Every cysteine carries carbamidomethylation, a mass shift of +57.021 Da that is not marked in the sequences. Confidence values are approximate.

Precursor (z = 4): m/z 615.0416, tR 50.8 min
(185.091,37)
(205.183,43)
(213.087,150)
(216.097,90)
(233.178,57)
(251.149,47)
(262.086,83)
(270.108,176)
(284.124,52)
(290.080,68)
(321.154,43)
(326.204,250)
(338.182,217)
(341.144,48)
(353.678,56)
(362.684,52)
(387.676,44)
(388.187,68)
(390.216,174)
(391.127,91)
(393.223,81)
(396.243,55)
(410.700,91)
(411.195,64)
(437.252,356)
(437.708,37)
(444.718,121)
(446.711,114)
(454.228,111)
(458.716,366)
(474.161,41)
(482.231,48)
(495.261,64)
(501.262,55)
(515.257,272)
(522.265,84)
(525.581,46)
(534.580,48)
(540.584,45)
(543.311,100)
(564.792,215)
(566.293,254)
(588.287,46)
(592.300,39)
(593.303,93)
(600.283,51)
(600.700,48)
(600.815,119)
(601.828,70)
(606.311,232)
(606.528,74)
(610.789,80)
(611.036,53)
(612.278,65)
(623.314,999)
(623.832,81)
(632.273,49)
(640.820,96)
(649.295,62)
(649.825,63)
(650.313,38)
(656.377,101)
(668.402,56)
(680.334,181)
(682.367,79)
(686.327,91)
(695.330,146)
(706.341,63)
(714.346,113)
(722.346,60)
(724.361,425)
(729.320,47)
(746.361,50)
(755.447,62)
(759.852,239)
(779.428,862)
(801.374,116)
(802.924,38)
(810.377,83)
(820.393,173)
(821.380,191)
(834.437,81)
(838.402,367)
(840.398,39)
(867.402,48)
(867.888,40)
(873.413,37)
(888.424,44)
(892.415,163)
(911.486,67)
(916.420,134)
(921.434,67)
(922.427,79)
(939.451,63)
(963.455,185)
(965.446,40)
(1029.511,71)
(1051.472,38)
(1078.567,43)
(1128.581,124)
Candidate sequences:
* [Carbamyl]-VLHEAEGHIVTCETNTGEVYR (near certain, 99%)
Theoretical neutral mass: 2456.1390 Da
Precursor error: -0.7 ppm
Bonds covered: 15 of 20
Source protein: Small nuclear ribonucleoprotein Sm D3 (SNRPD3, P62318)
Species: Homo sapiens
Observed mass: 2456.137 Da
Assigned peaks: 338.18 (y2); 437.25 (y3); 566.29 (y4); 623.31 (y5); 724.36 (y6); 362.68 (y6++); 838.40 (y7); 939.45 (y8); 393.22 (b3); 522.27 (b4); 593.30 (b5); 722.35 (b6); 916.42 (b8); 458.72 (b8++); 1029.51 (b9); 515.26 (b9++); 1128.58 (b10); 564.79 (b10++); 695.33 (b12++); 759.85 (b13++); 810.38 (b14++); 540.58 (b14+++); 867.40 (b15++); 612.28 (b16+++); 321.15 (y2-NH3); 353.68 (y6-H2O++); 820.39 (y7-H2O); 821.38 (y7-NH3); 410.70 (y7-H2O++); 411.20 (y7-NH3++); 921.43 (y8-H2O); 922.43 (y8-NH3); 1051.47 (y9-NH3); 606.31 (b11-H2O++); 686.33 (b12-H2O++); 801.37 (b14-H2O++); 610.79 (precursor-NH3++++); 216.10 (int(TN)); 251.15 (int(LH)); 262.09 (int(TC)); 290.08 (int(CE)); 391.13 (int(TCE)); 611.04 (precursor-NH3++++ M+1)

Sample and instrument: The sample comes from Homo sapiens. Recorded for this sample: strain: BT-474; material: cultured breast cancer cells; extract: full proteome, hydrophilic strong anion exchange fractionation; fraction: 19. The enzyme used for digestion was trypsin. Fragmentation: HCD.